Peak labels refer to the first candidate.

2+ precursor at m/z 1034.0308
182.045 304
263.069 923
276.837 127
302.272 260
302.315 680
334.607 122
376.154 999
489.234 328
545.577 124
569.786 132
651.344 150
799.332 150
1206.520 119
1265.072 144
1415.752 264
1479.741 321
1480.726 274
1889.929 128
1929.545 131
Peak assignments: 651.344 is y6, 1479.741 is y14, 263.069 is b2, 376.154 is b3, 489.234 is b4, 1415.752 is y14-CH4SO
Proposed peptides: {"DM[Oxidation]IIVPEM[Oxidation]IGSVVGIYNGK": 0.90}
Modified residues: oxidation on M2 and oxidation on M8; Intensity explained: 53%; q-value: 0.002; Observed mass: 2066.047 Da

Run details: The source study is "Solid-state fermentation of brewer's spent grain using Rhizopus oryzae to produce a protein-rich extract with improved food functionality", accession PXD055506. Species listed for the study: Hordeum vulgare and Rhizopus arrhizus. Sample details: treatment: solid-state fermentation with Rhizopus oryzae; material: brewer's spent grain. Proteins were subjected to digestion with trypsin. MS2 spectra: HCD, acquired on Q Exactive HF.